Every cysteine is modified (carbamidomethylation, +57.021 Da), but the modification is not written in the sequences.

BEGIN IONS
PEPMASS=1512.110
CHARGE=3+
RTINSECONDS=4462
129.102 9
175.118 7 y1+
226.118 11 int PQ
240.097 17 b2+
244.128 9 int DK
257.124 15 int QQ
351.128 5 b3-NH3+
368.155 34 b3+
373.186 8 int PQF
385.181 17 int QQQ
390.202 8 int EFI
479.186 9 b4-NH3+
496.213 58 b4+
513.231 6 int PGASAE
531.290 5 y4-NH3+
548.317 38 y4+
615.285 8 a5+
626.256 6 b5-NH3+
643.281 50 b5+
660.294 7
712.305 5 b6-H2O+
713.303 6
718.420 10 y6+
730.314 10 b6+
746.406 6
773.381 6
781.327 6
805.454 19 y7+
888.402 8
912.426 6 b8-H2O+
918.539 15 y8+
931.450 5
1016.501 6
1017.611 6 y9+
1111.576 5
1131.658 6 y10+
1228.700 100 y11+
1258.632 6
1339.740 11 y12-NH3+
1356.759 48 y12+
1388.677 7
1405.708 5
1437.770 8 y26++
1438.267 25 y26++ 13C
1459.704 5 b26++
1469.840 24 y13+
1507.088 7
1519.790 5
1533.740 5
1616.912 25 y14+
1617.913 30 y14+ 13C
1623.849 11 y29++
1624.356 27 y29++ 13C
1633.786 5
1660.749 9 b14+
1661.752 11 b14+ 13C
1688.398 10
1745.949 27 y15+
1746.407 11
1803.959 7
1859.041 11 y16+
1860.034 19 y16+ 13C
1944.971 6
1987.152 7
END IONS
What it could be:
  [-17.0265]-QQQQFSSLDDKPQFPGASAEFIDKLEFIQPNVISGIPIYR - firm, 99%
Modifications: cyclisation to pyroglutamate on the N-terminus
Elemental formula: C208H313N51O63
Share of listed intensity explained: 84%
Backbone bonds with an ion: 20 of 39
Protein: 2-oxoisovalerate dehydrogenase subunit alpha, mitochondrial (BCKDHA, P12694)
Location: 41-80
Observed mass: 4533.308 Da
Stretches of unproven order: Q1-Q2, S7-K11, P12-F14, P15-K24, G35-I36, P37-Y39

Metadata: This one is from Homo sapiens. Conditions of this sample: clinical group: histologically normal; time: fetal; material: heart; extract: basic reversed-phase peptide fractionation; method: basic reversed-phase fractionation, LTQ Orbitrap Elite; fraction: 17. The digestion used trypsin. Tandem mass spectra were obtained by HCD.